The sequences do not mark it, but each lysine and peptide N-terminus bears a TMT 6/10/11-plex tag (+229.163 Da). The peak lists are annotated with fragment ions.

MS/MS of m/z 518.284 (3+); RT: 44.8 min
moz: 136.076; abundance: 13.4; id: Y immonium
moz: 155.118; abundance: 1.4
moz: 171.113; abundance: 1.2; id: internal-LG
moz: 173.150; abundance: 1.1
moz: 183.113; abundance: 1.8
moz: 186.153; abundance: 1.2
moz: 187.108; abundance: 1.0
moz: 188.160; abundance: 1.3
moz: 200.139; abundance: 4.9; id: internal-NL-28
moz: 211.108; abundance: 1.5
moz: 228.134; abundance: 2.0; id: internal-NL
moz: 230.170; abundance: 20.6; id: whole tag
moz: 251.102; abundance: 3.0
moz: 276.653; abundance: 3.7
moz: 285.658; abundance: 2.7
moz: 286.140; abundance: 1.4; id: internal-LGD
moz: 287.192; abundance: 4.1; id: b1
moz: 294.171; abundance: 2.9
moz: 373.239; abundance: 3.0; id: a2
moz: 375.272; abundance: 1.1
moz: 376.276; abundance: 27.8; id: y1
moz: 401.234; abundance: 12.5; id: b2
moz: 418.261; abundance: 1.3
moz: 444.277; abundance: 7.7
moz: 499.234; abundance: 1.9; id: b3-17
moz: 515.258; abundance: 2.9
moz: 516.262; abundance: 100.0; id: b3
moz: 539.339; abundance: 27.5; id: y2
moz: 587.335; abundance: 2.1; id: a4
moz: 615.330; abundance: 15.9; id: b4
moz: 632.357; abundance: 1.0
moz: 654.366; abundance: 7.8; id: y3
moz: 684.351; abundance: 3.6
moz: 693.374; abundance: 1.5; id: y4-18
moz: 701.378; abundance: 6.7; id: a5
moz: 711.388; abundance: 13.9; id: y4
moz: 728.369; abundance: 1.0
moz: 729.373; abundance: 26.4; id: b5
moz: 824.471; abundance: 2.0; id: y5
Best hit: GNDVNLGDYK - 99%
Molecular formula: C62[13C]8H111N15[15N]2O22; Matched intensity: 88%; Cleavages seen: 9 of 9; Source protein: Glutathione peroxidase (KIW84_070882, A0A9D4ZU59); Position in protein: 89-98; Residues the ladder does not order: none

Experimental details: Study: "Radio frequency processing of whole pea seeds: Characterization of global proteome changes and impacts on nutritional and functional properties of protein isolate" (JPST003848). Source species: Lathyrus oleraceus subsp. oleraceus. Sample conditions: material: seed protein isolate. The protease here was trypsin. How were the spectra acquired? On Q Exactive, using HCD.